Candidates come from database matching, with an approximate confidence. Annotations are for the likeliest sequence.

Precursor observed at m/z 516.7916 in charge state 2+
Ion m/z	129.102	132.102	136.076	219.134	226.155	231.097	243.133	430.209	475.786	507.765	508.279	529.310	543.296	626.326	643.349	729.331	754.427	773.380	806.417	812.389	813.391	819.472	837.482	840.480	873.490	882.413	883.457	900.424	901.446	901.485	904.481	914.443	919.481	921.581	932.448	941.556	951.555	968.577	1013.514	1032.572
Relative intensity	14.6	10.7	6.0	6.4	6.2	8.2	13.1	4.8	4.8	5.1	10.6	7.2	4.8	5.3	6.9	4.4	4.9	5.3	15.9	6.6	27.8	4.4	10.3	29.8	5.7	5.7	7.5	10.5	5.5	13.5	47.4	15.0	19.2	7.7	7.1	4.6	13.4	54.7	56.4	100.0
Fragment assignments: y_1 132.10 | y_8 904.48 | b_2 226.16 | b_4 430.21 | b_8 901.49 | y_2-H2O 243.13 | y_8-CH4SO 840.48 | b_7-H2O 754.43 | b_8-CH4SO 837.48 | a_8 873.49 | precursor-NH3(2+) 508.28 | precursor 1032.57
Candidates:
1) KPGM[Oxidation]KLTEL (95%)
Modifications: oxidation on M4; Calculated monoisotopic mass: 1031.5685 Da; Precursor mass error: +0.1 ppm; Intensity explained: 43%; Backbone bonds with an ion: 4 of 8; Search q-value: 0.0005; Protein: Nucleoprotein TPR (TPR, P12270); Taxon: Homo sapiens; Precursor neutral mass: 1031.569 Da; Residues whose order the peaks leave open: G3-M4, K5-E8

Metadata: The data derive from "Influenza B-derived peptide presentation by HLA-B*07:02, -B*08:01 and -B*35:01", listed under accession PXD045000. Species: Homo sapiens. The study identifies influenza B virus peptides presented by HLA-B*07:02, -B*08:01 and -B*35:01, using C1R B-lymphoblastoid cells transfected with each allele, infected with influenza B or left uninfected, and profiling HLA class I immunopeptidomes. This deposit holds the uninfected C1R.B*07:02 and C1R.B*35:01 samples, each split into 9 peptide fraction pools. Conditions of this sample: strain: C1R.B*07:02; material: B-lymphoblastoid cells; genotype: transfected with HLA-B*07:02; treatment: uninfected; extract: HLA class I peptides immunopurified with W6/32 antibody; fraction: pool 7. Peptides analyzed as is, no protease digest. The spectra were recorded on Q Exactive.